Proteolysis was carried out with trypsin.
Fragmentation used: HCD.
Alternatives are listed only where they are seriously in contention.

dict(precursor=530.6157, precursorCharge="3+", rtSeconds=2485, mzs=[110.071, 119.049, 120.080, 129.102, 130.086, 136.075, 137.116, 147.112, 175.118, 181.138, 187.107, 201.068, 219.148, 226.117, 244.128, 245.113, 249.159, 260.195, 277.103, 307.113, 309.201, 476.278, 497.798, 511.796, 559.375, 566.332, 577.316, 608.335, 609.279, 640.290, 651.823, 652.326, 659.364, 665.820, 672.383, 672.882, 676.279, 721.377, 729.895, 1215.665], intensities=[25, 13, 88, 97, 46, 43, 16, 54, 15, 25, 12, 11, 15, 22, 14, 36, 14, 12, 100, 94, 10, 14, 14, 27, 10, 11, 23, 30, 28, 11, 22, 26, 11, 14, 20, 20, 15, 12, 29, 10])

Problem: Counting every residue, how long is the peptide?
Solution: It contains 13 residues.

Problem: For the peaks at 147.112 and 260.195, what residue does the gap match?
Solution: The spacing of 113.083 matches leucine or isoleucine (L/I), whose residue mass is 113.084.

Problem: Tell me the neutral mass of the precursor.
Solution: Applying (m/z − 1.00728) × 3 yields 1588.825 Da.

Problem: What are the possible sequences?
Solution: MDKSNEELRNLIK 99%

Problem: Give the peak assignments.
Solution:
- y1, 147.11
- y2, 260.20
- y10, 1215.67
- y10^2, 608.34
- y11^2, 672.38
- y12^2, 729.90
- b10^2, 609.28
- b11^2, 665.82
- y1-H2O, 129.10
- y1-NH3, 130.09
- y12-NH3^2, 721.38
- y11^2 iso1, 672.88

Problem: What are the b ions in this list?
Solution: b10 and b11.